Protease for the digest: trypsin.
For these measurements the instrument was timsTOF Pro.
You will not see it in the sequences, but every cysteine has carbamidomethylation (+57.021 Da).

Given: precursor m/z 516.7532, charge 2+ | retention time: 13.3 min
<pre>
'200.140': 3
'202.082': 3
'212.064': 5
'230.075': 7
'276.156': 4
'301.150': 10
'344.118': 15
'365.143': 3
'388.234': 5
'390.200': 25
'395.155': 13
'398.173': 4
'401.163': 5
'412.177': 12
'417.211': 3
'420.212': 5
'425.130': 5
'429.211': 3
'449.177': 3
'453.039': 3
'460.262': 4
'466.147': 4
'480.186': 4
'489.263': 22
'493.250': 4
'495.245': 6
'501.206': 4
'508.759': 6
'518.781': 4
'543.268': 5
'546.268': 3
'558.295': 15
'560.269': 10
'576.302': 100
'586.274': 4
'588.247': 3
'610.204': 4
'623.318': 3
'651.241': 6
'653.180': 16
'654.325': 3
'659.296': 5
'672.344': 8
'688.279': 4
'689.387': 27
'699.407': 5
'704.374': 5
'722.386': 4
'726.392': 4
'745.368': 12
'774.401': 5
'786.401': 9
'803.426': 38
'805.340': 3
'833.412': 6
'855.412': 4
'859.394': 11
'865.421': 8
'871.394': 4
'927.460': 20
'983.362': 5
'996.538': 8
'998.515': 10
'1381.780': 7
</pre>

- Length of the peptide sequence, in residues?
  Its length is 9 residues.

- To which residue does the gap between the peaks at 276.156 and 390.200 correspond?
  Subtraction gives 114.044, which matches the residue mass of asparagine (N) (114.043).

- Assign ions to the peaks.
  y2 at 276.156 | y3 at 390.200 | y4 at 489.263 | y5 at 576.302 | y6 at 689.387 | y7 at 803.426 | b2 at 230.075 | b3 at 344.118 | y5-H2O at 558.295 | y6-NH3 at 672.344 | y7-NH3 at 786.401 | b2-H2O at 212.064 | a2 at 202.082 | internal SVN at 301.150 | internal NNIS at 429.211

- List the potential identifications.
  DNNISVNEK, high, 99%

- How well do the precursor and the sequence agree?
  Expected m/z 516.7515; deviation +3.4 ppm.

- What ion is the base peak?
  You are looking at y5 at m/z 576.302, which corresponds to the last 5 residues (SVNEK), charge 1+.